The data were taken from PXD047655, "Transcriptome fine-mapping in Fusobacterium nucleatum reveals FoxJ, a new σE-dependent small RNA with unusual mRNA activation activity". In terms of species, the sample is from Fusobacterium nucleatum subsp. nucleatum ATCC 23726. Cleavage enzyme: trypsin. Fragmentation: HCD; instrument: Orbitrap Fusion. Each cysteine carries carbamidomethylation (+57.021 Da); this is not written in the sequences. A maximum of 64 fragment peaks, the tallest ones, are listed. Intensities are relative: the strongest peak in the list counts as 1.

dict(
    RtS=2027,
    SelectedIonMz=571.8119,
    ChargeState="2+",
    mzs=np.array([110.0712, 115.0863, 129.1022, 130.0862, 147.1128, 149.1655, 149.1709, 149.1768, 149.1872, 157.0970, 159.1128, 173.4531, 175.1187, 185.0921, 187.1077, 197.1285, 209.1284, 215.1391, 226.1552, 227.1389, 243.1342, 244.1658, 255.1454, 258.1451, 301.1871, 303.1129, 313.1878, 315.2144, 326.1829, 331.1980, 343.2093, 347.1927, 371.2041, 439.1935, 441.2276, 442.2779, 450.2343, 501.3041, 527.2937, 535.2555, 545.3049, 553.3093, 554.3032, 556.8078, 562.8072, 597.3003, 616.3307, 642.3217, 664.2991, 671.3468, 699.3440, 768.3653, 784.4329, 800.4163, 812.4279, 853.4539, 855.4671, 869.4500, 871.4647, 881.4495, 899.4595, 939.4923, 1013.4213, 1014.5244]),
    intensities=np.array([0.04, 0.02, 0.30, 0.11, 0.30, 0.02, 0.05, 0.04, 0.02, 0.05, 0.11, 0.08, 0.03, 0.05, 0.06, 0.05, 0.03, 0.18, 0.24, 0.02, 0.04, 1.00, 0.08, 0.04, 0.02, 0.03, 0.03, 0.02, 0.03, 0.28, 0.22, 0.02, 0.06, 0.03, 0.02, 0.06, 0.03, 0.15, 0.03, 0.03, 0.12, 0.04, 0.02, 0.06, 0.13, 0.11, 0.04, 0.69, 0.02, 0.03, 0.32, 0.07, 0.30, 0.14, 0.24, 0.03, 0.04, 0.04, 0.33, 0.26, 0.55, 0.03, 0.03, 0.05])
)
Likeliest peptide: SVRPSN(deam)GISPK 99%
Molecular formula: C48H83N15O17 | Theoretical neutral mass: 1141.6091 Da | Intensity explained: 81% | Backbone bonds with an ion: 8 of 10 | Taxon: Fusobacterium nucleatum | Observed mass: 1141.609 Da
What each peak is: {"y1-H2O": 129.1022, "y1-NH3": 130.0862, "y1": 147.1128, "int(PS-CO)": 157.0970, "a2": 159.1128, "int(PS)": 185.0921, "b2": 187.1077, "y2-H2O": 226.1552, "y2-NH3": 227.1389, "y2": 244.1658, "b5-H2O²⁺": 255.1454, "int(GIS)": 258.1451, "y3-H2O": 313.1878, "a3": 315.2144, "b3-NH3": 326.1829, "y3": 331.1980, "b3": 343.2093, "b9-H2O²⁺": 441.2276, "b9²⁺": 450.2343, "y5": 501.3041, "b5": 527.2937, "prec-H2O²⁺": 562.8072, "y6": 616.3307, "b6": 642.3217, "a7": 671.3468, "b7": 699.3440, "a8": 784.4329, "y8": 800.4163, "b8": 812.4279, "a9": 871.4647, "b9-H2O": 881.4495, "b9": 899.4595, "y9-NH3": 939.4923}